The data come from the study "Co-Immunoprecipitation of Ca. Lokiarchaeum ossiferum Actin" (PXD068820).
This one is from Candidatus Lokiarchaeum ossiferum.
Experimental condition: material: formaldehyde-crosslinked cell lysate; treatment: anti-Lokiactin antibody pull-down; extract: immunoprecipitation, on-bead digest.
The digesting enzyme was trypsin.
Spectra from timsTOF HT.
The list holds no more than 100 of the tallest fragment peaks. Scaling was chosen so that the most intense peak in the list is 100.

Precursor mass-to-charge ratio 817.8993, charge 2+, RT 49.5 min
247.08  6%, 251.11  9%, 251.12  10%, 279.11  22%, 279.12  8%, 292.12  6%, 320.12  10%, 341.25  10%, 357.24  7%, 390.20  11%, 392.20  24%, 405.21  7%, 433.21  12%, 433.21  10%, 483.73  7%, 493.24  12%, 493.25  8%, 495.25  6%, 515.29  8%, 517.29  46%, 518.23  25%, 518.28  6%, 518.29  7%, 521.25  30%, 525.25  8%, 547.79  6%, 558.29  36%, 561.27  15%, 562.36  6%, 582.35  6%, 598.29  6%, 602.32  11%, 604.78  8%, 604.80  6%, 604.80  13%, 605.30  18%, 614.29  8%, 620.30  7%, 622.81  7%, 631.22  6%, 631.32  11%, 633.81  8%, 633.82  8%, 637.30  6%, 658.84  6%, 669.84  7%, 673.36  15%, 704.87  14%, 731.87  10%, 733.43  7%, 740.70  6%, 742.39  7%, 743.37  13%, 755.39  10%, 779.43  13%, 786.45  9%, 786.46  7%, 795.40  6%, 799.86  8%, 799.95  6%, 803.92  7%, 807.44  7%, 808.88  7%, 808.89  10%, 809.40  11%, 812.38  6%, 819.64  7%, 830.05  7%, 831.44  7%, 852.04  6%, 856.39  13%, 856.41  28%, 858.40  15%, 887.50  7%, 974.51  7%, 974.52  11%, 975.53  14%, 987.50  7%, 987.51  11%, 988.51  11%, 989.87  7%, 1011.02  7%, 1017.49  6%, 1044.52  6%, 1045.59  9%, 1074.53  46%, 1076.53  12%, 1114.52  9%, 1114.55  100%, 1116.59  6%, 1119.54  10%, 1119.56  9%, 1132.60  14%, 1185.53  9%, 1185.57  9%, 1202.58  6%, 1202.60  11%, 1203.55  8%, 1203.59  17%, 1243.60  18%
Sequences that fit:
  MFLEPGESIIC[Carbamidomethyl]PNK | 99%
Monoisotopic mass: 1633.7844 Da; Matched intensity: 26%; Bonds covered: 7 of 13; Source protein: Histidinol-phosphate aminotransferase (NEF87_004361, A0ABY6HZS0); Order taken from the database: M1-F2, G6-E7, S8-I9, C11-K14
Assigned peaks: {"1114.55": "y10+", "521.25": "b4+", "518.23": "y4+", "392.20": "b3+", "1243.60": "y11+", "743.37": "y13-H2O++", "809.40": "parent-NH3++", "631.32": "y5+", "390.20": "int(FLE)", "251.12": "a2+", "808.89": "parent-H2O++", "279.12": "b2+", "614.29": "y5-NH3+", "669.84": "y12-H2O++", "831.44": "y7+", "1017.49": "y9+"}